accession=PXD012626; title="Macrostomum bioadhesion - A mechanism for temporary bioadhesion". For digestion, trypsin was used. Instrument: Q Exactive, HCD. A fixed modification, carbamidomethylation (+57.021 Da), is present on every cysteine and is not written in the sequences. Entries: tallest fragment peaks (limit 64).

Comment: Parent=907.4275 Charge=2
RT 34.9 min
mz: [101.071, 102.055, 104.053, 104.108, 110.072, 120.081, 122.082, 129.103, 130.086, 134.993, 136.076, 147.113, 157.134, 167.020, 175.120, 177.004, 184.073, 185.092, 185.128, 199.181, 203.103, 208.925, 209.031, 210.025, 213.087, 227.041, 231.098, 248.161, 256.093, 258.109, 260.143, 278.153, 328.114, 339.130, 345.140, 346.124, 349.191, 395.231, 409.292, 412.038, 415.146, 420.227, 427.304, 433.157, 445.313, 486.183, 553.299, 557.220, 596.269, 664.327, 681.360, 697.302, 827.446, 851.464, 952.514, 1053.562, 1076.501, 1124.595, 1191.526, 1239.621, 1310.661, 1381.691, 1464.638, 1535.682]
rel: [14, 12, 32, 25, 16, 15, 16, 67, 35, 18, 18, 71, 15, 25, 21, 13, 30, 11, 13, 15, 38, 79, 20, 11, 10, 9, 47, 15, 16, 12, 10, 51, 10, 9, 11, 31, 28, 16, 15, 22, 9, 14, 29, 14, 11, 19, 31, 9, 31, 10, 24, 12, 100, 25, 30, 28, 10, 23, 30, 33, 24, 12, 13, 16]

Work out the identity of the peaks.
147.113 = y1; 248.161 = y2; 395.231 = y3; 553.299 = y5; 681.360 = y6; 851.464 = y8; 952.514 = y9; 1053.562 = y10; 1124.595 = y11; 1239.621 = y12; 1310.661 = y13; 1381.691 = y14; 231.098 = b2; 346.124 = b3; 433.157 = b4; 129.103 = y1-H2O; 130.086 = y1-NH3; 664.327 = y6-NH3; 213.087 = b2-H2O; 328.114 = b3-H2O; 415.146 = b4-H2O; 486.183 = b5-H2O; 557.220 = b6-H2O; 203.103 = a2; 258.109 = int. AAD; 345.140 = int. DSAA; 101.071 = Imm-Q; 102.055 = Imm-E; 120.081 = Imm-F

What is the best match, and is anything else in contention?
TEDSAADATTGIQGTFTK (99%)

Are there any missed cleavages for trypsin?
Missed sites: 0.

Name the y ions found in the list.
y1, y2, y3, y5, y6, y8, y9, y10, y11, y12, y13 and y14.

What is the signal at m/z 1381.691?
Peak at m/z 1381.691, assigned y14: the last 14 residues (AADATTGIQGTFTK), charge 1+.

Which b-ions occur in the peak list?
b2, b3 and b4.